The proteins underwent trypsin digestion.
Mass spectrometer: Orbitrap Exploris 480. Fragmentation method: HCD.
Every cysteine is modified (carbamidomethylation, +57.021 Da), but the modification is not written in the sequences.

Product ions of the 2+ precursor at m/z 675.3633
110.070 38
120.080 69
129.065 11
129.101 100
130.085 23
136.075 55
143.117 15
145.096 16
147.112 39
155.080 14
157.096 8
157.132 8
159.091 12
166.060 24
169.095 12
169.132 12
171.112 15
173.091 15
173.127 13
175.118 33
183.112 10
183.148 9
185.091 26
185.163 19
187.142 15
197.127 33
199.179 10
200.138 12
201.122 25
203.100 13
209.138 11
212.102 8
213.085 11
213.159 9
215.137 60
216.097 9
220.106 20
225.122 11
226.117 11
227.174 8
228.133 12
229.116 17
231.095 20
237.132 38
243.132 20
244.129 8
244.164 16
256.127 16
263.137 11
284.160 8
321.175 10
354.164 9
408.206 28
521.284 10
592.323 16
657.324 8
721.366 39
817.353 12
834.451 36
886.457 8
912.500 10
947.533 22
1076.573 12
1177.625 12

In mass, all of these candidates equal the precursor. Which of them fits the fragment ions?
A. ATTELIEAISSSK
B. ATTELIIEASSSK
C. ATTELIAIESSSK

Answer A: ATTELIEAISSSK. Matched b and y ion counts: 11 for A, 9 for B and 9 for C.

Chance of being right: 99%
Labelled peaks: 129.10 = y(1)-H2O; 130.09 = y(1)-NH3; 145.10 = a(2); 147.11 = y(1); 155.08 = b(2)-H2O; 173.09 = b(2); 256.13 = b(3)-H2O; 321.18 = y(3); 408.21 = y(4); 521.28 = y(5); 592.32 = y(6); 721.37 = y(7); 834.45 = y(8); 947.53 = y(9); 1076.57 = y(10); 1177.63 = y(11)